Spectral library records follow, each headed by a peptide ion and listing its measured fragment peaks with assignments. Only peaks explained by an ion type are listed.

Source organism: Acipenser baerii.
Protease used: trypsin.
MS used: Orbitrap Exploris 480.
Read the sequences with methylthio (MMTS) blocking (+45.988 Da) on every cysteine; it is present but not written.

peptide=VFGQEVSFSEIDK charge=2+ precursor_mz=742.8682
102.055 7 imm. E
120.081 54 imm. F
147.113 5 y1+
186.088 12 int GQ
219.149 63 a2+
247.144 23 b2+
258.106 5 int QE
262.142 11 y2+
304.168 7 b3+
315.131 10 int GQE
333.156 9 int FGQ
375.224 8 y3+
414.199 4 int GQEV
462.200 7 int FGQE
504.269 6 y4+
533.272 4 a5+
561.268 9 b5+
591.302 22 y5+
738.368 18 y6+
825.400 75 y7+
924.468 51 y8+
1035.503 9 y9-H2O+
1053.511 54 y9+
1163.558 10 y10-H2O+
1181.577 9 y10+
1221.568 13 y11-NH3+
1238.591 100 y11+
1368.632 6 y12-NH3+
1385.655 9 y12+
How sure: 0.99